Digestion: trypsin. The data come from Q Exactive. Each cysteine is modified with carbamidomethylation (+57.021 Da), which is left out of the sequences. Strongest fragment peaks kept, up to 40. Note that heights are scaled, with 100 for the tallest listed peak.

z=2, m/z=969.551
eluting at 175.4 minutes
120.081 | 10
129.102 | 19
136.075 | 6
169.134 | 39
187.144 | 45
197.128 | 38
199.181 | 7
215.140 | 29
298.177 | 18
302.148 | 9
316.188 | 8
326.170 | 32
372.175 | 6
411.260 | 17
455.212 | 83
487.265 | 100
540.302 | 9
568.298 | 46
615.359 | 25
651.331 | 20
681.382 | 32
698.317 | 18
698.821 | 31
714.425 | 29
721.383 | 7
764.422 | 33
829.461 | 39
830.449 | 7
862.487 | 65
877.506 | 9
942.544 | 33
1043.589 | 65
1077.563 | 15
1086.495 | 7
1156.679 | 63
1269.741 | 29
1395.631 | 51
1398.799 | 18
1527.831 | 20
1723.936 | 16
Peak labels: 487.265 [y4]; 615.359 [y5 +K]; 714.425 [y6 +V]; 829.461 [y7 +D]; 942.544 [y8 +I]; 1043.589 [y9 +T]; 1156.679 [y10 +L]; 1269.741 [y11 +I]; 1398.799 [y12 +E]; 1527.831 [y13 +E]; 764.422 [y13²⁺]; 1723.936 [y15 +PV]; 862.487 [y15²⁺]; 215.140 [b2 +TI]; 411.260 [b4 +PV]; 540.302 [b5 +E]; 129.102 [y1-H2O]; 197.128 [b2-H2O]; 651.331 [b6-H2O]; 877.506 [b8-H2O]; 187.144 [a2]; 326.170 [int(PVE)]; 372.175 [int(EEI)]; 455.212 [int(PVEE)]; 568.298 [int(PVEEI)]; 681.382 [int(PVEEIL)]
Plausible peptides:
* TIPVEEILTIDVKPGWK, 0.99
Formula: C91H148N20O26
Calculated monoisotopic mass: 1937.0874 Da
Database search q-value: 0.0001